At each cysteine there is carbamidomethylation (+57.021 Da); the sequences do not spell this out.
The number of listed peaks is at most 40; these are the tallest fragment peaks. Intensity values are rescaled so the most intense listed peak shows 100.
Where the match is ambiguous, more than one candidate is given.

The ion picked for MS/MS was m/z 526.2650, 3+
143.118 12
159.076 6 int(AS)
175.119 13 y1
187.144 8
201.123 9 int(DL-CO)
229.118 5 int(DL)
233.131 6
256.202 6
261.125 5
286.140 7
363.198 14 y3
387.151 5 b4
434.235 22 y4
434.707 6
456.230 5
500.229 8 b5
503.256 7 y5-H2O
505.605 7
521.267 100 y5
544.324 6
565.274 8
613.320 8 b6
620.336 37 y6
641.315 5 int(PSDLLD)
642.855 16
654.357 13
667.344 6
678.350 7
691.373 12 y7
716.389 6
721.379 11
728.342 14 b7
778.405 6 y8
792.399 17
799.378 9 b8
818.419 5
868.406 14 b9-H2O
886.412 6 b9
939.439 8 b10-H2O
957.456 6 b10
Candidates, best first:
* SPSDLLDASAVSATSR (prob. 0.99)
Mods: none | Elemental formula: C64H109N19O27 | Calculated mass: 1575.7740 Da | Explained intensity: 66% | Protein match: Syntaxin-10 (STX10, O60499) | Location: 132-147 | Precursor neutral mass: 1575.773 Da

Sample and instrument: This one is from Homo sapiens. Experimental condition: strain: NB4; material: cells; medium: RPMI-1640; method: label-free nanoLC-MS/MS, Q Exactive, Top10 HCD. Protease for the digest: trypsin. Fragmented using HCD.